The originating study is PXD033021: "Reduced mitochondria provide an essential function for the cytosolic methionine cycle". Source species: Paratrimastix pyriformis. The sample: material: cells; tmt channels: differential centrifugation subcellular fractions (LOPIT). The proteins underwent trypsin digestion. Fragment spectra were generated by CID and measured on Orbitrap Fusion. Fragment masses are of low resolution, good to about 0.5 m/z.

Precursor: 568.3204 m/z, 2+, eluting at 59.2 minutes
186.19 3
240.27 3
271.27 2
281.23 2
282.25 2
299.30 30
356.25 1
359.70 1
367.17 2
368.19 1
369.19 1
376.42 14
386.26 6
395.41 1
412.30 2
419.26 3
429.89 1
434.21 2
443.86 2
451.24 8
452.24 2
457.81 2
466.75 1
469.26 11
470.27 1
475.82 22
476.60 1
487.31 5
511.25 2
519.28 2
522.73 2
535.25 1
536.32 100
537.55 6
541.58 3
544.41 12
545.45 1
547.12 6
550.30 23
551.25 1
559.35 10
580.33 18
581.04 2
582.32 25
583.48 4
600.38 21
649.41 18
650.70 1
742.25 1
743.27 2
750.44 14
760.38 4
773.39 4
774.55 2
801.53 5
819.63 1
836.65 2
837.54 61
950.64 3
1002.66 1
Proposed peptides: {"NAISTIC[Carbamidomethyl]K[TMT6plex]": "high, 99%"}
Theoretical neutral mass: 1134.6270 Da
Mass error: -0.6 ppm
Explained intensity: 72%
Bond coverage: 6 of 7
From protein: Ubiquitinconjugating enzyme subfamily protein (PAPYR_6789, A0ABQ8UK41)
Position in protein: 285-292
Taxon: Paratrimastix pyriformis
Order not fixed by the main ion series: N1-A2
Peaks accounted for:
mz,ion
536.32,y2
837.54,y5
299.30,b3
582.32,b6-H2O
475.82,y6(2+)
600.38,b6
649.41,y3
750.44,y4
376.42,y1
469.26,b5-H2O
559.35,precursor-H2O(2+)
386.26,b4
487.31,b5
760.38,b7
950.64,y6
186.19,b2
419.26,y5(2+)
282.25,b3-NH3
271.27,a3
281.23,b3-H2O